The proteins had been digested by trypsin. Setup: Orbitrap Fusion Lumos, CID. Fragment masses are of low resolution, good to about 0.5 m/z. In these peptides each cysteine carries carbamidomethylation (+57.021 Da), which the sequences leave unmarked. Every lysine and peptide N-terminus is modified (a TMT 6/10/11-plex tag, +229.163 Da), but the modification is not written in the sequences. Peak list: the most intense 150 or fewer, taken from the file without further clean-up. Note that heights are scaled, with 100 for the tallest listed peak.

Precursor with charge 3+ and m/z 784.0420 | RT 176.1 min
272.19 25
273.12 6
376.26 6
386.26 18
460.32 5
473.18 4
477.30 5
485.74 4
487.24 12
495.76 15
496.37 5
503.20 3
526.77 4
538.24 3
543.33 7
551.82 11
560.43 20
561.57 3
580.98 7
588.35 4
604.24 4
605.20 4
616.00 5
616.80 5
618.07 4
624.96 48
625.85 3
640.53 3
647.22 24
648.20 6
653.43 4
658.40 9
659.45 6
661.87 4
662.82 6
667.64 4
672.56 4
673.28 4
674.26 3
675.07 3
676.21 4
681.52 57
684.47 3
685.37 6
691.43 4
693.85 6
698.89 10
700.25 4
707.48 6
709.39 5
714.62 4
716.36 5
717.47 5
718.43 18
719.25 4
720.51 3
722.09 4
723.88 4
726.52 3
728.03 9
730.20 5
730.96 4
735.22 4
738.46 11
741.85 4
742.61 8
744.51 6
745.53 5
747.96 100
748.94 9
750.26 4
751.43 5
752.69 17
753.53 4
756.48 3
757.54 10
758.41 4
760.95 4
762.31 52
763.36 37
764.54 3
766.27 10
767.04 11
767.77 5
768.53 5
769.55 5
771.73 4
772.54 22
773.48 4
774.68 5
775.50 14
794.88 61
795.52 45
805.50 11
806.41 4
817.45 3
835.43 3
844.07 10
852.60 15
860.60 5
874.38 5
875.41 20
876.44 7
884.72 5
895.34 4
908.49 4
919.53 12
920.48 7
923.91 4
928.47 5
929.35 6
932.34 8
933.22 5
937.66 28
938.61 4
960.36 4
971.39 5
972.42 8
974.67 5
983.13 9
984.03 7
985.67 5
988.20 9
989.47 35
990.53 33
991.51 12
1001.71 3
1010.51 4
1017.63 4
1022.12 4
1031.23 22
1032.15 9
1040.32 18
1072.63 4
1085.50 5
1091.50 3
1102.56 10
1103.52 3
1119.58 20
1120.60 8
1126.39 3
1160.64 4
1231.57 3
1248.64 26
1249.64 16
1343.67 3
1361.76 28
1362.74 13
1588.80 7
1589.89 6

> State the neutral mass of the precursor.
The value is 2349.104 Da, the product of (m/z − 1.00728) and 3.

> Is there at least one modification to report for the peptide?
No modifications to list.

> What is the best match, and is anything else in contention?
LAEDFNAEEINLDCTNPR [very strong, 99%]

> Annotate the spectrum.
b12^2 (794.88) | b10^2 (681.52) | y6 (762.31) | b9^2 (624.96) | y8 (989.47) | b10 (1361.76) | b9 (1248.64) | y2 (272.19) | y5 (647.22) | b16-H2O^2 (1031.23) | b8 (1119.58) | y7 (875.41) | b8^2 (560.43) | y3 (386.26) | b16^2 (1040.32) | b9 isotope (1249.64) | b13^2 (852.60) | b10 isotope (1362.74) | y4 (487.24) | b6 (919.53) | b11^2 (738.46) | b5 (805.50) | y9^2 (551.82) | y9 (1102.56) | b4 (658.40) | b15^2 (983.13) | b8 isotope (1120.60) | y8-NH3 (972.42) | b3 (543.33) | y7 isotope (876.44) | b6 isotope (920.48) | b12 (1588.80) | y5 isotope (648.20) | b12 isotope (1589.89) | y12^2 (716.36) | b5 isotope (806.41) | y9 isotope (1103.52)

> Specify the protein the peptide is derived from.
Rab-like protein 3 (Rabl3, A0A8I5ZPU0), residues 167 to 184.

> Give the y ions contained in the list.
y2, y3, y4, y5, y6, y7, y8, y9 and y12.